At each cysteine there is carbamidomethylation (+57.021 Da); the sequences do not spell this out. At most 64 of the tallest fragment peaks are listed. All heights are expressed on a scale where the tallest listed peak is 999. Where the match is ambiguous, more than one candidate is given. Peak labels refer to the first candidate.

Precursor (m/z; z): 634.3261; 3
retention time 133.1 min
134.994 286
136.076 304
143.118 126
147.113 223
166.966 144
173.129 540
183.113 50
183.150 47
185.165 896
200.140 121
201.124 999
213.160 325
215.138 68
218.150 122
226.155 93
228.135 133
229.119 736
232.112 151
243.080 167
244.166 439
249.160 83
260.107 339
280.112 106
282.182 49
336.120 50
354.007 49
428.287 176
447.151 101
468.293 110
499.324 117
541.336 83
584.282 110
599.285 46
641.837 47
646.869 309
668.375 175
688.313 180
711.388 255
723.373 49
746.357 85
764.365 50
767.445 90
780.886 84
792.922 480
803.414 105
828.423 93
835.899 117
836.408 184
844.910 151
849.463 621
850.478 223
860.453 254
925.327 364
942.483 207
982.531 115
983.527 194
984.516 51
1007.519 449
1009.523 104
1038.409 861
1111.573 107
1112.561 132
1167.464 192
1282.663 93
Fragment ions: y1 +K 147.11; y2 +A 218.15; y4 +HL 468.29; y6 +AQ[+0.9840] 668.38; y7 +V 767.45; y9 +SE 983.53; y10 +E 1112.56; y12 +GL 1282.66; y12++ 641.84; y13++ +Y 723.37; y14++ +D 780.89; y15++ +Q 844.91; b2 +LV 213.16; y2-H2O 200.14; y2-NH3 201.12; y15-H2O++ 835.90; y15-NH3++ 836.41; a2 185.17; int(DYG) 336.12; Y immonium 136.08
Peptide call: LVQDYGLESEVAQ[+0.9840]HLAK
Estimated confidence: 95%
Other possibilities: none
Theoretical neutral mass: 1899.9578 Da
Precursor error: -0.7 ppm
Bond coverage: 11 of 16
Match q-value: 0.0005
Species: Mus musculus
Observed mass: 1899.956 Da
Order not fixed by the main ion series: L1-V2, G6-L7, S9-E10, A12-Q13, H14-L15

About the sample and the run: Derived from Mus musculus. Conditions of this sample: material: primary hepatocytes; genotype: liver-specific Cluh knockout. Cleaved with trypsin. Measured on Q Exactive (HCD).